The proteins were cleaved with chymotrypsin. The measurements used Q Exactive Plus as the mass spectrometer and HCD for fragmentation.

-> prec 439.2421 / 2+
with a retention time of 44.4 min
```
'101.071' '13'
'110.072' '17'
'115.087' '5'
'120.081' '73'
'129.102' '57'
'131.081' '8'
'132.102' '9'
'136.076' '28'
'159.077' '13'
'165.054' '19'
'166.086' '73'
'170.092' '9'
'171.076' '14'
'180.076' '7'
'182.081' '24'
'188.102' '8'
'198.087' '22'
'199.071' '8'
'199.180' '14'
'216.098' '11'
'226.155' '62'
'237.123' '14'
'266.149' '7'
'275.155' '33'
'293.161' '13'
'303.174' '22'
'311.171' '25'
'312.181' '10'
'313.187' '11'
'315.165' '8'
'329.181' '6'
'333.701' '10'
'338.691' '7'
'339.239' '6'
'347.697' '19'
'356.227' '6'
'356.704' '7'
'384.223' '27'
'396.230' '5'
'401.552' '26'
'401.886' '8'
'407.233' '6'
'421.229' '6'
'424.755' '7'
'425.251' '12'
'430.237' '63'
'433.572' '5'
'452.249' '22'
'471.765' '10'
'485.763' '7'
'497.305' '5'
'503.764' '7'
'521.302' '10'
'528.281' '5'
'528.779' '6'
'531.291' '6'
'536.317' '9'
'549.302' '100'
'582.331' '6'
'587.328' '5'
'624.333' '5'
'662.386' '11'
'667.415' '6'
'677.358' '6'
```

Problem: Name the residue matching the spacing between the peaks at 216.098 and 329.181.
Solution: The gap equals 113.083 and corresponds to leucine or isoleucine (L/I), which has a residue mass of 113.084.

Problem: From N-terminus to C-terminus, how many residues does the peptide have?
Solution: Length: 8 residues.

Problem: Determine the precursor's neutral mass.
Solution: Neutral mass: 876.470 Da; formula: (m/z − 1.00728) × 2.

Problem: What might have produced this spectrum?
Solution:
1. QSLPKSAF 0.99

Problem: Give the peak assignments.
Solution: 101.07 is a1 | 120.08 is imm. F | 131.08 is int(SA-CO) | 159.08 is int(SA) | 166.09 is y1 | 188.10 is a2 | 198.09 is b2-H2O | 199.07 is b2-NH3 | 216.10 is b2 | 226.16 is int(PK) | 237.12 is y2 | 266.15 is y5-H2O 2+ | 275.16 is y5 2+ | 311.17 is b3-H2O | 312.18 is b6-H2O 2+ | 313.19 is int(PKS) | 329.18 is b3 | 339.24 is int(LPK) | 347.70 is b7-H2O 2+ | 356.70 is b7 2+ | 384.22 is int(PKSA) | 430.24 is precursor-H2O 2+ | 452.25 is y4 | 531.29 is y5-H2O | 536.32 is b5-H2O | 549.30 is y5 | 624.33 is b6-NH3 | 662.39 is y6

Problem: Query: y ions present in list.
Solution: y1, y2, y4, y5 and y6.

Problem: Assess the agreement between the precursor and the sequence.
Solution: The mass error is -1.0 ppm, as the calculated m/z is 439.2425.